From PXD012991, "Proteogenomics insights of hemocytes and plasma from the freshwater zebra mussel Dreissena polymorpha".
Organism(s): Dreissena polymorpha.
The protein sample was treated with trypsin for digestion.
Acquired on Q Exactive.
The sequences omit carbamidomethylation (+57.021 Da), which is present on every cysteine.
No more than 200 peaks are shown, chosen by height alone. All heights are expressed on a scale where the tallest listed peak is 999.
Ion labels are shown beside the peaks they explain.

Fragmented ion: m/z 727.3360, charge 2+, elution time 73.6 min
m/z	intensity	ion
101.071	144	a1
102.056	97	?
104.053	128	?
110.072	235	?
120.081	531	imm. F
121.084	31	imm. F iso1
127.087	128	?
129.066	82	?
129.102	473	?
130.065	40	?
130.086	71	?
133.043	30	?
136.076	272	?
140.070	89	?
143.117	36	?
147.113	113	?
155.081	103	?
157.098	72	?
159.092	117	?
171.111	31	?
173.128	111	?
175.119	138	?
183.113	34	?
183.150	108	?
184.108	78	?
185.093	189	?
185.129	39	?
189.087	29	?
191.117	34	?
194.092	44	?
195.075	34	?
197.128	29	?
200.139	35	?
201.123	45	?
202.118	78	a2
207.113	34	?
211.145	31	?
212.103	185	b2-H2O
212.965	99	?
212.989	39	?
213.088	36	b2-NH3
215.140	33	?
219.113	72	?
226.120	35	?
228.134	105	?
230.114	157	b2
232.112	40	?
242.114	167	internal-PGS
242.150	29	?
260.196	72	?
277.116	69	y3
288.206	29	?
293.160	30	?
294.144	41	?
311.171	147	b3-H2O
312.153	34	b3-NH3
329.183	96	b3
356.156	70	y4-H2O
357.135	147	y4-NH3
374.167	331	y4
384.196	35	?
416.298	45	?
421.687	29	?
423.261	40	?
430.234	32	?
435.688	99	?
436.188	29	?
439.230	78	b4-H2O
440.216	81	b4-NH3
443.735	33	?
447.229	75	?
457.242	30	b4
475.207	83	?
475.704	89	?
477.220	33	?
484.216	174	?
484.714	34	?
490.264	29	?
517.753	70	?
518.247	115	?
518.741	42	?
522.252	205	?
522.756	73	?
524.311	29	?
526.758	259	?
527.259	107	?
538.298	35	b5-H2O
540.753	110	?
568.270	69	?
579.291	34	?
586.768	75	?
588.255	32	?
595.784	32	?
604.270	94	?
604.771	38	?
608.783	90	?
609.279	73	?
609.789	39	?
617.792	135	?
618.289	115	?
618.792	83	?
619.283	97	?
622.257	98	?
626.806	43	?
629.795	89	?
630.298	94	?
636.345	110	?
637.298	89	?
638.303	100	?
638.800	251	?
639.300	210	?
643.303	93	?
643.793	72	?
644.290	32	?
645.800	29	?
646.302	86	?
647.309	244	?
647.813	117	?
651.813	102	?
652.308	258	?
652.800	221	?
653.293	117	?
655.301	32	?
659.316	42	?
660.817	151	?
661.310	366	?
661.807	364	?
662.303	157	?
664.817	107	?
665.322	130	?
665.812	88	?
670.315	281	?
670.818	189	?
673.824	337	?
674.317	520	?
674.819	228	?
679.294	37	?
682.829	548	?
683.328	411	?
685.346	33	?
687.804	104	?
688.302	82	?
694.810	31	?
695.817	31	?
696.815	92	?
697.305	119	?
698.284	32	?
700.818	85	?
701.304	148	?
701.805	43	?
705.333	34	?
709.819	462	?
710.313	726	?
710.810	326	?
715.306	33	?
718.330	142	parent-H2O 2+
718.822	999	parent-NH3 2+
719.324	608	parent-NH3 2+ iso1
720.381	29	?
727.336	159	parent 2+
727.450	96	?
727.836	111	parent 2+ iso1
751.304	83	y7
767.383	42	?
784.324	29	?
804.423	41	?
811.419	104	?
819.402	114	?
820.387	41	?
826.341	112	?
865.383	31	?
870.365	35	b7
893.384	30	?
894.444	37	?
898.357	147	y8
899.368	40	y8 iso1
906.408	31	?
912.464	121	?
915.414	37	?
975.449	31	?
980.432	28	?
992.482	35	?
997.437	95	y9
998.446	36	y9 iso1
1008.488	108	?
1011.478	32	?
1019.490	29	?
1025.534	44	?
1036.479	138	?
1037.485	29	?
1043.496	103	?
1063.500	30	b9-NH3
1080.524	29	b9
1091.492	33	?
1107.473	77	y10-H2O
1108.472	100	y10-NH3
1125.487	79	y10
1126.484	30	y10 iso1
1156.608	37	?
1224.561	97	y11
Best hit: QTVQVFEPLPGSN plus a calcium ion in place of two protons (+37.947 Da), site not determined
Match confidence: 0.90
From protein: Cystatin (DPMN_056876, A0A9D4CTD3)
Species: Dreissena polymorpha
Measured neutral mass: 1452.657 Da